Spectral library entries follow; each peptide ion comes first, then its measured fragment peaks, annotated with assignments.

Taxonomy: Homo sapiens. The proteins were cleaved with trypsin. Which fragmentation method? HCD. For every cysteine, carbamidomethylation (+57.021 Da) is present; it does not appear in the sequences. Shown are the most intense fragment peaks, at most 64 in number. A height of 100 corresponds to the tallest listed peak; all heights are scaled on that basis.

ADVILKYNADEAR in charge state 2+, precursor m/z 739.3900
129.103 19
175.120 9 y1
185.165 3 int. VI-CO
187.072 5 b2
213.160 5 int. VI
230.113 7
240.099 3
242.187 13 int. LK
246.157 27 y2
251.122 12
257.125 2
258.145 7 a3
279.116 7
286.140 75 b3
300.157 2
313.024 3
328.187 2 int. DVI
354.203 2
355.164 2
358.172 2 y3-NH3
359.240 2
368.157 5
371.230 17 a4
375.199 25 y3
380.164 2
399.225 47 b4
404.204 2
413.241 2
441.272 2 int. DVIL
483.738 14 y8 2+
484.314 7 a5
488.281 2
490.223 6 y4
512.309 9 b5
540.277 22 y9 2+
561.265 4 y5
596.819 9 y10 2+
646.355 20 y11 2+
675.308 28 y6
681.236 2
703.871 2 y12 2+
713.397 42
721.340 2
730.376 5 prec-H2O 2+
730.879 8 prec-NH3 2+
803.466 7 b7
810.446 2
821.341 2 y7-NH3
824.432 3
838.371 100 y7
841.456 16
877.482 2
952.497 3
953.482 2
966.467 71 y8
969.518 15
1062.521 2 y9-NH3
1079.551 58 y9
1097.565 5
1103.569 2 b10
1104.577 2 b10 iso1
1192.629 12 y10
1194.650 2
1198.617 8
Match probability: 99%

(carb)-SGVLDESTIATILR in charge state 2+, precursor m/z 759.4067
129.103 93
130.087 8
143.082 8
147.113 31
157.098 26
167.056 32
170.056 29 b2-H2O
175.119 42 y1
188.067 7 b2
199.108 11
201.123 9
216.605 6
218.149 47
225.043 14
227.103 9
229.119 7
239.095 38
244.130 14
259.140 61 a3
270.181 40 int. GVL
271.127 8
281.049 9
287.134 86 b3
299.061 100
301.059 9
341.144 10
344.975 9
355.068 15
359.029 57
361.026 11
400.220 10 b4
401.290 8 y3
408.605 11
414.234 27
415.035 16
505.939 8
528.278 9
531.326 9
552.233 12
554.257 10
573.371 29 y5
686.457 12 y6
701.840 9
718.379 9
727.387 35
787.500 30 y7
873.521 26
874.525 44 y8
1003.564 40 y9
1023.526 12
1040.521 8
1071.513 8
1118.609 52 y10
1119.587 29
1231.678 38 y11
Match probability: 90%